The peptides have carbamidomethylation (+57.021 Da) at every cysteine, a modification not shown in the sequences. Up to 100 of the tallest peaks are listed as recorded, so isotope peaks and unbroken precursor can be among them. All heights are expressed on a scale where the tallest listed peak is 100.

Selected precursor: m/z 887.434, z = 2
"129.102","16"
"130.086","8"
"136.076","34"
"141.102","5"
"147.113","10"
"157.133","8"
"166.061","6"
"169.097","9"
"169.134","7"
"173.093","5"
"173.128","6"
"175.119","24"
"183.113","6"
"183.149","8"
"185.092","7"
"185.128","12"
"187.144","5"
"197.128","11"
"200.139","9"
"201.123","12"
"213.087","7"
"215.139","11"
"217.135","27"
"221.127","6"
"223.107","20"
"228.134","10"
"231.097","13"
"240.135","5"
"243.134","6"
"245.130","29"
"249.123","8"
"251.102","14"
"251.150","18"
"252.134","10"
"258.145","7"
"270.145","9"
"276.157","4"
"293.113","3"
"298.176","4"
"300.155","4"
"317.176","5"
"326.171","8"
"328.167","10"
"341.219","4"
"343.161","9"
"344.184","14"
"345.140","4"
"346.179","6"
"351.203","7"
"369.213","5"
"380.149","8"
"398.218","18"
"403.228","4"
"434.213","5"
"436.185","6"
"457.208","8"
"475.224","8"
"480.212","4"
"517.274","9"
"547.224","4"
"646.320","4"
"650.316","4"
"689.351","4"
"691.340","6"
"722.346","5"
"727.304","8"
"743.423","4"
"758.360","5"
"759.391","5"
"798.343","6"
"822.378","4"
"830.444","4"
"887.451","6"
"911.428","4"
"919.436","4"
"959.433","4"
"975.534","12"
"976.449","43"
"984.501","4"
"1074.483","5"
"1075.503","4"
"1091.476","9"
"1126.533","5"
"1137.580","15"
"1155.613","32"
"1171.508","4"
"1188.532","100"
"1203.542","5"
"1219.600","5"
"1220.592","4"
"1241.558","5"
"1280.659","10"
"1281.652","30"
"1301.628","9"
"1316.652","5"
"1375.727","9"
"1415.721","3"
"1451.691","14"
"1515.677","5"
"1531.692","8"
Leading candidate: IALTTAEYLAYQCEK
Estimated confidence: probable
Mods: only the fixed ones
Chemical formula: C79H124N18O26S
Theoretical neutral mass: 1772.8655 Da
Share of listed intensity explained: 14%
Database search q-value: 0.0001
Species: Schistosoma mansoni
Observed mass: 1772.853 Da
Fragment annotation: 136.076 = imm Y | 129.102 = y1-H2O | 185.128 = b2 | 147.113 = y1 | 157.133 = a2 | 130.086 = y1-NH3 | 727.304 = y5 | 258.145 = y2-H2O | 798.343 = y6 | 436.185 = y3 | 1203.542 = y9 | 1074.483 = y8 | 911.428 = y7 | 276.157 = y2 | 822.378 = y14-NH3²⁺
Probable second peptide in the scan: MLTELPDGCLELNDR (2+), giving 175.119 = y1 | 245.130 = b2 | 346.179 = b3 | 475.224 = b4 | 517.274 = y4 | 976.449 = y8 | 1091.476 = y9 | 1188.532 = y10

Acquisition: Taxonomy: Schistosoma mansoni. Sample details: material: male head; time: adult, 45 days after mouse infection; sex: male. Enzyme: trypsin.